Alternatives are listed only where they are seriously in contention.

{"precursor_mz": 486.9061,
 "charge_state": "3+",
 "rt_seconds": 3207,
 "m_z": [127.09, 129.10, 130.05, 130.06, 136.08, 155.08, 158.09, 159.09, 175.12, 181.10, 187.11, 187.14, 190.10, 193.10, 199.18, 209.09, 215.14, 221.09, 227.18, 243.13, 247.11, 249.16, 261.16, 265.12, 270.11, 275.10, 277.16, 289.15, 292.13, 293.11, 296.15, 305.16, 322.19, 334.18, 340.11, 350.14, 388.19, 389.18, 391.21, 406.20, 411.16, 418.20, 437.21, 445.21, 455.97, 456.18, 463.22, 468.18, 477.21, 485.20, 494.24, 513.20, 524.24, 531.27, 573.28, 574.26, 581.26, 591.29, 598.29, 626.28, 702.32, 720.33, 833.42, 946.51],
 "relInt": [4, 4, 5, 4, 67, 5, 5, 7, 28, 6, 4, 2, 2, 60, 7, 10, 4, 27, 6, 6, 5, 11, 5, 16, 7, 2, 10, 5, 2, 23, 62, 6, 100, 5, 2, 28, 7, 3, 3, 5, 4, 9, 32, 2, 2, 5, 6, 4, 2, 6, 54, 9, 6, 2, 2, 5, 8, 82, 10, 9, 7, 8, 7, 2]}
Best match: GYQ(deam)YLLEPGDFR 99%
Modified residues: deamidation on Q3
Protein match: Beta-crystallin B1 (CRYBB1, P53674)
Position in protein: 203-214
Annotated peaks: 175.12 y1 +R, 322.19 y2 +F, 437.21 y3 +D, 494.24 y4 +G, 591.29 y5 +P, 296.15 y5++, 720.33 y6 +E, 833.42 y7 +L, 946.51 y8 +L, 221.09 b2 +GY, 350.14 b3 +Q(deam), 513.20 b4 +Y, 626.28 b5 +L, 158.09 y1-NH3, 305.16 y2-NH3, 477.21 y4-NH3, 573.28 y5-H2O, 574.26 y5-NH3, 702.32 y6-H2O, 193.10 a2, 485.20 a4, 598.29 a5, 127.09 internal-PG-CO, 155.08 internal-PG, 199.18 internal-LL-CO, 215.14 internal-LE-CO, 227.18 internal-LL, 243.13 internal-LE, 249.16 internal-YL-CO, 265.12 internal-YQ(deam)-CO, 270.11 internal-PGD, 277.16 internal-YL, 293.11 internal-YQ(deam), 406.20 internal-Q(deam)YL, 456.18 internal-YQ(deam)Y, 136.08 Imm-Y

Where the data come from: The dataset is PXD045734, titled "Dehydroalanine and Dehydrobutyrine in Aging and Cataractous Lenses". The sample originates from Homo sapiens. Conditions of this sample: material: lens fiber cells; extract: urea-insoluble fraction; lens region: inner nucleus. Enzymatic digestion was performed using trypsin. For these measurements the instrument was Q Exactive and fragmentation was done by HCD.